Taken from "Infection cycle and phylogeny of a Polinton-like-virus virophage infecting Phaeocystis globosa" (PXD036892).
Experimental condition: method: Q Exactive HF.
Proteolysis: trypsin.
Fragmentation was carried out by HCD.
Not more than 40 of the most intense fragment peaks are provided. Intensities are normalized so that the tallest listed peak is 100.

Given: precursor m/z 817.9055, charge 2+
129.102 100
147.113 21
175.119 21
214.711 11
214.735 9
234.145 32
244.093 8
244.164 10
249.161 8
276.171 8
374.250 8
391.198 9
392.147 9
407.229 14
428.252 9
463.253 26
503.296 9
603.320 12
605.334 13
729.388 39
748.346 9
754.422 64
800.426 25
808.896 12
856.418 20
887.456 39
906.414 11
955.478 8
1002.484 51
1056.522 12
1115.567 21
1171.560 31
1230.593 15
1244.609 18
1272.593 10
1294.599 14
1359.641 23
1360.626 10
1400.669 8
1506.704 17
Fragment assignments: y1 +R = 175.119 | y3 +KA = 374.250 | y4 +E = 503.296 | y6 +PE = 729.388 | y7 +A = 800.426 | y8 +S = 887.456 | y9 +D = 1002.484 | y10 +I = 1115.567 | y11 +E = 1244.609 | y12 +D = 1359.641 | y13 +F = 1506.704 | b2 +KF = 276.171 | b3 +D = 391.198 | b6 +EID = 748.346 | b8 +SA = 906.414 | p-H2O++ = 808.896 | int. FDE = 392.147
Candidate peptides:
1. KFDEIDSAPEEKAR [0.99]
Mods: none
Chemical formula: C70H111N19O26
Monoisotopic mass: 1633.7948 Da
Share of listed intensity explained: 41%
Precursor neutral mass: 1633.796 Da
Residues the ladder does not order: P9-E10, K12-A13